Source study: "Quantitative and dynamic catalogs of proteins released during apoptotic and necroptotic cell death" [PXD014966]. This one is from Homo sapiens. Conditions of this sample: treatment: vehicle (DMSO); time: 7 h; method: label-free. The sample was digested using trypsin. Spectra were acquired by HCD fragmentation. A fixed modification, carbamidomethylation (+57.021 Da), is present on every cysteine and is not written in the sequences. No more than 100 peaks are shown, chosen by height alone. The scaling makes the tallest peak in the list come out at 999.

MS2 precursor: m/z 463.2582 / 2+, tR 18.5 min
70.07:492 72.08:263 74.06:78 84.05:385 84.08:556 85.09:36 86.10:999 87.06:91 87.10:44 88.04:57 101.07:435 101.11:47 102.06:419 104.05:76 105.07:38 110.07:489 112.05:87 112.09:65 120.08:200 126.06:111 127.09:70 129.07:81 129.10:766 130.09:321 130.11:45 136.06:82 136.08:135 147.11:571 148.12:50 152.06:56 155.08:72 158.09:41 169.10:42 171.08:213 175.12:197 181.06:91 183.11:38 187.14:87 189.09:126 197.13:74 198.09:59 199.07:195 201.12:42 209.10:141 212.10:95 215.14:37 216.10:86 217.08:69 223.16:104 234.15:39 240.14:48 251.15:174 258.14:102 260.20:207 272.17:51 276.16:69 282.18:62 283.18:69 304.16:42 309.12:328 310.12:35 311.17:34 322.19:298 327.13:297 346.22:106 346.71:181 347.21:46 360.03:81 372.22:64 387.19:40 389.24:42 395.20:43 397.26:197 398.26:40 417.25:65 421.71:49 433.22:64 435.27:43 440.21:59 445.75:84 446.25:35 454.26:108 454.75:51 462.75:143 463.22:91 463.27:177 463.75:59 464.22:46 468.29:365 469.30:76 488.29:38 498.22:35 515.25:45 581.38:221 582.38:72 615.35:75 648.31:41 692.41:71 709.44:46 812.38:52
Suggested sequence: ESQLAHIK (confidence 99%)
Modifications: none; Theoretical neutral mass: 924.5029 Da; Share of listed intensity explained: 57%; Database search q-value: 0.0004; From protein: E3 ubiquitin-protein ligase HUWE1 (HUWE1, Q7Z6Z7); Taxon: Homo sapiens; Observed mass: 924.502 Da; Stretches of unproven order: E1-S2
Fragment matches: y1 +K 147.11; y2 +I 260.20; y3 +H 397.26; y4 +A 468.29; y5 +L 581.38; y6 +Q 709.44; b2 +ES 217.08; y1-H2O 129.10; y1-NH3 130.09; y6-NH3 692.41; y6-NH3^2+ 346.71; b2-H2O 199.07; b3-H2O 327.13; b4-H2O 440.21; b6-H2O 648.31; a1 102.06; a2 189.09; parent-H2O^2+ 454.26; internal LAH 322.19; internal LAHI 435.27; immonium E-H2O 84.05; immonium K-NH3 84.08; immonium L/I 86.10; immonium Q 101.07; immonium K 101.11; immonium H 110.07; immonium K-NH3 isotope 85.09; immonium L/I isotope 87.10; y1-H2O isotope 130.11; y1 isotope 148.12; y6-NH3^2+ isotope 347.21; y3 isotope 398.26; parent-H2O^2+ isotope 454.75; y4 isotope 469.30; y5 isotope 582.38